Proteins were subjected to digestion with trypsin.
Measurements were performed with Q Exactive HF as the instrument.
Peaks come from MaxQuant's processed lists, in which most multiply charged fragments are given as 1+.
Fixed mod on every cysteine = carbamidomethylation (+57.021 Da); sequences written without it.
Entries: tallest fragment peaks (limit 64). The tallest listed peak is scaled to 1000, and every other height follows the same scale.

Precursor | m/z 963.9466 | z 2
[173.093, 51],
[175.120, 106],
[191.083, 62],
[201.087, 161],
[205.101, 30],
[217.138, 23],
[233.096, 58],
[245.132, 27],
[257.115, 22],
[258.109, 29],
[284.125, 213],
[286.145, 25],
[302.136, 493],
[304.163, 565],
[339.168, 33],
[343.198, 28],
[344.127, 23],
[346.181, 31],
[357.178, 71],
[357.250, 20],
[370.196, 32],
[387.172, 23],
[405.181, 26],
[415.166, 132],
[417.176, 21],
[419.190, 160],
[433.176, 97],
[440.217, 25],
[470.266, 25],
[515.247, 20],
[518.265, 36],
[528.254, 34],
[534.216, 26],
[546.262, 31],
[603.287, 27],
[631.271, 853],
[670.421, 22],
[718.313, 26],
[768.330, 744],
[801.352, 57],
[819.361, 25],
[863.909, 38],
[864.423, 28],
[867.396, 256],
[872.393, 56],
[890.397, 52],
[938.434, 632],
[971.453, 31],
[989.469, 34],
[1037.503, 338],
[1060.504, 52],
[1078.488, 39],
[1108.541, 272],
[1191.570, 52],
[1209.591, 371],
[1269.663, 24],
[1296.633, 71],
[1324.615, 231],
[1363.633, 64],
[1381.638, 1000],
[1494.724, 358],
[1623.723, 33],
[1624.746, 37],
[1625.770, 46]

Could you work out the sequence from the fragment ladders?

Taking the precursor at m/z 963.9466 with its charge of 2+, we get a neutral mass of 1925.879 Da.

y ions, from the C-terminus, starting at water plus a proton (19.018):
y1 175.120: +156.102 = R
y2 304.163: +129.043 = E
y3 419.190: +115.027 = D
y4 534.216: +115.026 = D
y5 631.271: +97.055 = P
y6 768.330: +137.059 = H
y7 867.396: +99.066 = V
y8 938.434: +71.038 = A
y9 1037.503: +99.069 = V
y10 1108.541: +71.038 = A
y11 1209.591: +101.050 = T
y12 1324.615: +115.024 = D
y13 1381.638: +57.023 = G
y14 1494.724: +113.086 = L/I
y15 1625.770: +131.046 = M
Step from the last y ion to MH+: 301.12 = a gap that may be D + W (this step gives no order)

b ions, from the N-terminus, starting at a proton (1.007):
b2 201.087: +200.080 = a gap that may be A + E (this step gives no order)
b3 302.136: +101.049 = T
b4 433.176: +131.040 = M
b5 546.262: +113.086 = L/I
b6 603.287: +57.025 = G
b7 718.313: +115.026 = D
b8 819.361: +101.048 = T
b9 890.397: +71.036 = A
b10 989.469: +99.072 = V
b11 1060.504: +71.035 = A
b13 1296.633: +236.129 = a gap that may be H + V (this step gives no order)
b(n) 1623.723: +327.090 = a gap (residues unknown)
From the last b ion up to MH+ less water: 285.15 = a gap that may be E + R, or V + W (this step gives no order)

These singly charged ions give only part of the sequence: <200.080>TMLGDTAVAVHPDDER. L = Leu or Ile.

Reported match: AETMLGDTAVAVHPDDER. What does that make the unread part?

AE accounts for the 200.080 gap (calc. 200.080).
Its calculated mass is 1925.879 Da, and the precursor gives 1925.879.

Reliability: 99%
Annotation: a2 (173.093), y1 (175.120), b2 (201.087), internal TM-CO (205.101), internal ML-CO (217.138), internal TM (233.096), internal ML (245.132), b3-H2O (284.125), b3 (302.136), y2 (304.163), internal TAVA (343.198), internal TML (346.181), a4 (405.181), b4-H2O (415.166), y3 (419.190), b4 (433.176), a5 (518.265), b5-H2O (528.254), y4 (534.216), b5 (546.262), b6 (603.287), y5 (631.271), b7 (718.313), y6 (768.330), b8-H2O (801.352), b8 (819.361), y16(2+) (863.909), y7 (867.396), b9-H2O (872.393), b9 (890.397), y8 (938.434), b10-H2O (971.453), b10 (989.469), y9 (1037.503), b11 (1060.504), y10 (1108.541), y11-H2O (1191.570), y11 (1209.591), b13 (1296.633), y12 (1324.615), y13-H2O (1363.633), y13 (1381.638), y14 (1494.724), b16 (1623.723), y15 (1625.770)